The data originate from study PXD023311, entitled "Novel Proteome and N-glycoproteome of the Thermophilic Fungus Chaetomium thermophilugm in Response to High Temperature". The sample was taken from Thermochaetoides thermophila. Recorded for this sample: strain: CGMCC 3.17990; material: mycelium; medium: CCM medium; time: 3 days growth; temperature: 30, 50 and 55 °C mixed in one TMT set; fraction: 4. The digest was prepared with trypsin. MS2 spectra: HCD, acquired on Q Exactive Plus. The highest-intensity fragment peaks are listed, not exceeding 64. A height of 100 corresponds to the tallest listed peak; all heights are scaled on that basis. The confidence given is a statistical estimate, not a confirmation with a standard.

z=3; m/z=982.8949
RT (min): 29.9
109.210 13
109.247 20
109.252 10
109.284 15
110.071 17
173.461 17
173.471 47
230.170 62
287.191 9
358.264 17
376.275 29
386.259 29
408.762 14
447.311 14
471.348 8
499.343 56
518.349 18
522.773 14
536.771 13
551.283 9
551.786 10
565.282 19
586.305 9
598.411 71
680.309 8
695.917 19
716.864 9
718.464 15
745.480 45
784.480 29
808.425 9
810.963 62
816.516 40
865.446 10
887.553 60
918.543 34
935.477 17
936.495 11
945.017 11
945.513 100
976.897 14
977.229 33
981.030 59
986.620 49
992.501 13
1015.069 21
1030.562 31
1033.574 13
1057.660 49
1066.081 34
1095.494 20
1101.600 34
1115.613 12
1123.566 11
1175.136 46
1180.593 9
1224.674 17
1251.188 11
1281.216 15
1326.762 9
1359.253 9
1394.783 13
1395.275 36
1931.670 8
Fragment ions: 376.28 y1; 447.31 y2; 518.35 y3; 718.46 y5; 918.54 y7; 1033.57 y8; 695.92 y9^2; 810.96 y11^2; 945.51 y14^2; 981.03 y15^2; 1030.56 y16^2; 1066.08 y17^2; 1101.60 y18^2; 1175.14 y19^2; 1224.67 y20^2; 1281.22 y21^2; 287.19 b1; 386.26 b2; 499.34 b3; 598.41 b4; 745.48 b5; 816.52 b6; 887.55 b7; 986.62 b8; 1057.66 b9; 1326.76 b12; 1015.07 b16^2; 358.26 a2; 471.35 a3; 976.90 precursor-18^3; 230.17 cleaved tag; 977.23 precursor-18^3 iso1
Peptide candidates:
1. [TMT6plex]-GVLVFAAVAPGDTEK[TMT6plex]DAESLAAK[TMT6plex] - 0.99
Theoretical neutral mass: 2945.6682 Da; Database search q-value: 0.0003; Source protein: D-aminoacyl-tRNA deacylase (CTHT_0046160, G0S9K0); Location: 26-48; Taxon: Chaetomium thermophilum; Observed mass: 2945.663 Da; Order not shown by the fragments: P10-D12, T13-E14, A17-E18, S19-L20